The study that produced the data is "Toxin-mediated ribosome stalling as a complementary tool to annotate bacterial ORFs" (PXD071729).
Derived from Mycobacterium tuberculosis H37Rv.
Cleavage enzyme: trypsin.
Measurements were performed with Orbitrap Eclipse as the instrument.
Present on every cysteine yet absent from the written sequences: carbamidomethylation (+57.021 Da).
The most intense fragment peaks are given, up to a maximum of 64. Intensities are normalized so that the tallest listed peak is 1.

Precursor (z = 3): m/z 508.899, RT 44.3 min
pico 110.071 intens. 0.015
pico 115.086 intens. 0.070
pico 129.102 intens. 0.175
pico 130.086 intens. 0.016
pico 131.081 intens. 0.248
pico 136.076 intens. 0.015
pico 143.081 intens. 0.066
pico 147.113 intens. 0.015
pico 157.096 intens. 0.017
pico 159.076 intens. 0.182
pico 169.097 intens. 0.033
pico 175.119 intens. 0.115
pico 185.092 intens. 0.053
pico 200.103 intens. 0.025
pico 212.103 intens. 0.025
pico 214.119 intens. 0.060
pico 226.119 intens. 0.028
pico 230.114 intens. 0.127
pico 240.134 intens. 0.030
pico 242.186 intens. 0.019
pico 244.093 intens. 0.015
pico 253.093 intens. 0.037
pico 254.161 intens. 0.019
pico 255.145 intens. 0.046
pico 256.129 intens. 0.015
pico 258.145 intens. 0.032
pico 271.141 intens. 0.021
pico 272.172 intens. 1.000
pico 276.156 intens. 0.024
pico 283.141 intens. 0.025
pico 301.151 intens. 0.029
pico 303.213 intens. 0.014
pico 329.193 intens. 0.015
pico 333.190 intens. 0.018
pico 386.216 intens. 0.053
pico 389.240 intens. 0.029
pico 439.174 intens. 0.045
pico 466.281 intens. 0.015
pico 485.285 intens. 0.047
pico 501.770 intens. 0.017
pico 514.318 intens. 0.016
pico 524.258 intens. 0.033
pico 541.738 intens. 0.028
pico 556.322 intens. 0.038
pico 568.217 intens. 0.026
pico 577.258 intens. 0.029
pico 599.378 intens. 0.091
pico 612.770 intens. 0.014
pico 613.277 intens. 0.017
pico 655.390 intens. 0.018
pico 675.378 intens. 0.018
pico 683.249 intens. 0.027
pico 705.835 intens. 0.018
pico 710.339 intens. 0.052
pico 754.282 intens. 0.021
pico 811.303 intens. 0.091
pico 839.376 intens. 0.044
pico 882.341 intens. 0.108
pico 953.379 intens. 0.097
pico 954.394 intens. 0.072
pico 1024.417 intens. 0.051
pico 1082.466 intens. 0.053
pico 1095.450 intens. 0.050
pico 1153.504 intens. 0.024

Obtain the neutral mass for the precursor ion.
First m/z − 1.00728, then × 3: 1523.675 Da.

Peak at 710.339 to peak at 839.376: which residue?
Here the gap is 129.037, a match for glutamate (E) with its residue mass of 129.043.

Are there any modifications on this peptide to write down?
No, none to report.

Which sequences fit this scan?
1) SAAAAAGADEWHDPR (0.99)

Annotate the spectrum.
{"175.119": "y1", "272.172": "y2", "524.258": "y4", "710.339": "y5", "839.376": "y6", "1082.466": "y9", "541.738": "y9++", "1153.504": "y10", "577.258": "y10++", "612.770": "y11++", "159.076": "b2", "230.114": "b3", "301.151": "b4", "254.161": "y2-H2O", "255.145": "y2-NH3", "212.103": "b3-H2O", "283.141": "b4-H2O", "131.081": "a2", "115.086": "AA-CO internal", "143.081": "AA internal", "200.103": "AAG internal", "214.119": "AAA internal", "244.093": "GAD internal", "253.093": "HD internal", "271.141": "AAAG internal", "439.174": "WHD internal", "568.217": "DEWH internal", "110.071": "imm. H", "613.277": "y11++ isotope"}

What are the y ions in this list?
y1, y2, y4, y5, y6, y9, y10 and y11.